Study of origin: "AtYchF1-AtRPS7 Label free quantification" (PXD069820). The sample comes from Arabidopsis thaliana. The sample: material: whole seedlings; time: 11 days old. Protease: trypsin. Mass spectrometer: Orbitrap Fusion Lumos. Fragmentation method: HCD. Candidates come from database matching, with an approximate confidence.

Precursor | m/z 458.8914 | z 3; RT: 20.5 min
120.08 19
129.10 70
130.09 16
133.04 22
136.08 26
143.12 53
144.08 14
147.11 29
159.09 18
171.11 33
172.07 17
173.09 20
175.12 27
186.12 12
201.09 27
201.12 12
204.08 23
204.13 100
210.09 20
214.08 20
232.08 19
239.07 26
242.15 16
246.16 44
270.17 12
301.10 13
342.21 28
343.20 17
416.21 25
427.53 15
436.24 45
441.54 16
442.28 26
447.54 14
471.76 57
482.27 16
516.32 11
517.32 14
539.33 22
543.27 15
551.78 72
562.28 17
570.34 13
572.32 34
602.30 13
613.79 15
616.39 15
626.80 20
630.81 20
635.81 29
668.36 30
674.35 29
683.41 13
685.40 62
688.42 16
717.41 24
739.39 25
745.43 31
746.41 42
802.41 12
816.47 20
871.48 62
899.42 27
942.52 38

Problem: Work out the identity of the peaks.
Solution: y1 at 147.11; y2 at 204.13; y4 at 416.21; y5 at 572.32; y6 at 685.40; y6^2 at 343.20; y7 at 871.48; y7^2 at 436.24; y8 at 942.52; y8^2 at 471.76; y9^2 at 551.78; y10^2 at 602.30; y11^2 at 630.81; b2 at 172.07; y1-H2O at 129.10; y1-NH3 at 130.09; y2-H2O at 186.12; y9-NH3^2 at 543.27; a2 at 144.08; int. LRPD at 482.27; Imm-C(cam) at 133.04; Imm-W at 159.09

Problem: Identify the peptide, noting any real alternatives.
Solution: NGTC(cam)AWLRPDGK
ID confidence: secure, 99%
Competing matches: nothing close

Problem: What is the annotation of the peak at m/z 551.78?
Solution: You are looking at y9^2 at m/z 551.78, which corresponds to the last 9 residues (CAWLRPDGK), charge 2+.

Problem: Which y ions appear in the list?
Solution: y1, y2, y4, y5, y6, y7, y8, y9, y10 and y11.